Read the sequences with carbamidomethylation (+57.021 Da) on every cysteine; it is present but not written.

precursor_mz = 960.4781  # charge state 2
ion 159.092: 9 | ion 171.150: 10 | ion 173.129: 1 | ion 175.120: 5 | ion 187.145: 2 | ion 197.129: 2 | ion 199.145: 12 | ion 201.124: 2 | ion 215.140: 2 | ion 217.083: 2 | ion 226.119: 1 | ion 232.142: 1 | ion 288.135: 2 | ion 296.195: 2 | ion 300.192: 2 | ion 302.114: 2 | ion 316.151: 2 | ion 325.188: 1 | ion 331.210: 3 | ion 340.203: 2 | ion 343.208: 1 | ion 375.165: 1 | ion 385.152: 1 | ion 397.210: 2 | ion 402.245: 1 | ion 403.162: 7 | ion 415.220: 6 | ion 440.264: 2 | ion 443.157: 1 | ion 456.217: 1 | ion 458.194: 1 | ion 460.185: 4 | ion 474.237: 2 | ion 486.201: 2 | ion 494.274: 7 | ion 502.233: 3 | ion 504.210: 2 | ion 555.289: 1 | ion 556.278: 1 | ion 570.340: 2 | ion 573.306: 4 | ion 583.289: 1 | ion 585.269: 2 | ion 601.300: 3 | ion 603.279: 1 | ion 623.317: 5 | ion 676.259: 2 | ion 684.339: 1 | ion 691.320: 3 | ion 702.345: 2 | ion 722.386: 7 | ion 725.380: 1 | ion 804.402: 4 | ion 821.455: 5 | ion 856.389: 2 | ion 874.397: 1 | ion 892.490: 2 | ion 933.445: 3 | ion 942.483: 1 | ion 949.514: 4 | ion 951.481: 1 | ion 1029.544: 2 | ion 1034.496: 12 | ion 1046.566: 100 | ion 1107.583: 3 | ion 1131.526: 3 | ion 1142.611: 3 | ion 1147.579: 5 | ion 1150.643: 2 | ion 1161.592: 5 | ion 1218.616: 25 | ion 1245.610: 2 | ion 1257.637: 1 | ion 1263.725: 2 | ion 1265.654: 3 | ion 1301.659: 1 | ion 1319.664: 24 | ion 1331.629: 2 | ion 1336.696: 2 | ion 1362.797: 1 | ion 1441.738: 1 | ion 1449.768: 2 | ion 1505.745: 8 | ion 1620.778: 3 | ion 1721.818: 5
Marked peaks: 1046.566 -> y10, 1218.616 -> y12, 1319.664 -> y13, 199.145 -> b2, 171.150 -> a2, 159.092 -> immonium W, 1505.745 -> y14, 722.386 -> y6, 403.162 -> internal TDW, 494.274 -> y4, 415.220 -> b4, 1161.592 -> y11, 821.455 -> y7, 175.120 -> y1, 623.317 -> y5, 1721.818 -> y16, 573.306 -> a5, 460.185 -> internal DWTG, 949.514 -> y9, 331.210 -> y3, 601.300 -> b5, 502.233 -> internal VTDW, 1620.778 -> y15, 302.114 -> internal DW, 892.490 -> y8, 300.192 -> b3, 702.345 -> b6, 201.124 -> internal VT, 217.083 -> internal TD, 397.210 -> b4-H2O, 856.389 -> b8-H2O, 504.210 -> internal TDWT, 316.151 -> internal VTD, 288.135 -> internal WT, 1029.544 -> y10-NH3, 385.152 -> internal TDW-H2O, 325.188 -> internal PGAV, 684.339 -> b6-H2O, 173.129 -> internal VT-CO, 226.119 -> internal PGA, 951.481 -> parent-H2O^2+, 874.397 -> b8, 1301.659 -> y13-H2O, 583.289 -> b5-H2O
Likeliest peptide: VVTDWTGDPGAVVEYGVR
ID confidence: 99%
Could also be: -
Elemental formula: C86H130N22O28 | Theoretical neutral mass: 1918.9425 Da | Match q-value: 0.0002 | Species: Streptomyces rimosus | Neutral mass: 1918.942 Da | Order not shown by the fragments: G16-V17

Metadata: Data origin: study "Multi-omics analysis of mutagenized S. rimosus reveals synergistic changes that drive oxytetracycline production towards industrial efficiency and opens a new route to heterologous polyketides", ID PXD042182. Sample species: Streptomyces rimosus subsp. rimosus. The sample: material: cells. The enzyme used for digestion was trypsin. Recorded on Q Exactive HF. These are deconvoluted peaks, so an ion of higher charge, the precursor included, can appear at its 1+ m/z.